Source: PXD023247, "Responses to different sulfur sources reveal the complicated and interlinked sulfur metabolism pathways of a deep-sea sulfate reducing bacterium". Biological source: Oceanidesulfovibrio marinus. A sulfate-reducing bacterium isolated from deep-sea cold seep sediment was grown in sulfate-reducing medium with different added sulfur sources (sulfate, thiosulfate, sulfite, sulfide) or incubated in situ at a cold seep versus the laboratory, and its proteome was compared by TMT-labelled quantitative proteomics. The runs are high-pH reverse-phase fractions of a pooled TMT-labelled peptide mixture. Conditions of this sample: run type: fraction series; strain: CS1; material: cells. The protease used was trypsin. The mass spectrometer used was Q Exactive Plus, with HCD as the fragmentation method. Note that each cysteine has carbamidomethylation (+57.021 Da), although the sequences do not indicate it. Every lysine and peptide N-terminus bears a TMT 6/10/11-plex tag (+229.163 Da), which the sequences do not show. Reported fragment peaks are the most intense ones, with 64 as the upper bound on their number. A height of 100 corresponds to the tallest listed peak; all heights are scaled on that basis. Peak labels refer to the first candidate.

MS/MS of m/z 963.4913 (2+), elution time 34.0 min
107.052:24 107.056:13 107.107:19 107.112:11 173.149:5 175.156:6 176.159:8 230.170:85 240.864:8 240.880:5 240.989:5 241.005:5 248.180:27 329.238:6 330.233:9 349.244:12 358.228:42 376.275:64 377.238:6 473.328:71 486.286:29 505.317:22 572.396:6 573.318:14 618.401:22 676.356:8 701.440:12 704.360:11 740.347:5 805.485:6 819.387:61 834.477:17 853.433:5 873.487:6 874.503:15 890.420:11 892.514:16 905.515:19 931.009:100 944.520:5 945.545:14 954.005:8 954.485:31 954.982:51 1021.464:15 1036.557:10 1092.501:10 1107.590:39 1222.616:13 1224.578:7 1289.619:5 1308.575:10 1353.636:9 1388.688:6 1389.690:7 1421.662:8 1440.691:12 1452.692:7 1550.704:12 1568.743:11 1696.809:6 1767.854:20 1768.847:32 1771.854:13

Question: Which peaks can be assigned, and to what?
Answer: cleaved tag 230.170 | a1 330.233 | b1 358.228 | y1 376.275 | b2 486.286 | y2 505.317 | b3 573.318 | y3 618.401 | b4 704.360 | b5 819.387 | y5 834.477 | b6 890.420 | y6 905.515 | precursor-H2O 2+ 954.485 | precursor-NH3 2+ 954.982 | b7 1021.464 | y7 1036.557 | b8 1092.501 | y8 1107.590 | y9 1222.616 | b10 1308.575 | b11 1421.662 | y11 1440.691 | b12 1550.704 | y12 1568.743

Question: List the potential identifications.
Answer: QQSMDAMASEIEK, probability 99%

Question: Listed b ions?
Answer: b1, b2, b3, b4, b5, b6, b7, b8, b10, b11 and b12.

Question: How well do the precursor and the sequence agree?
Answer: Referenced to the computed m/z of 963.4893, the error is +2.1 ppm.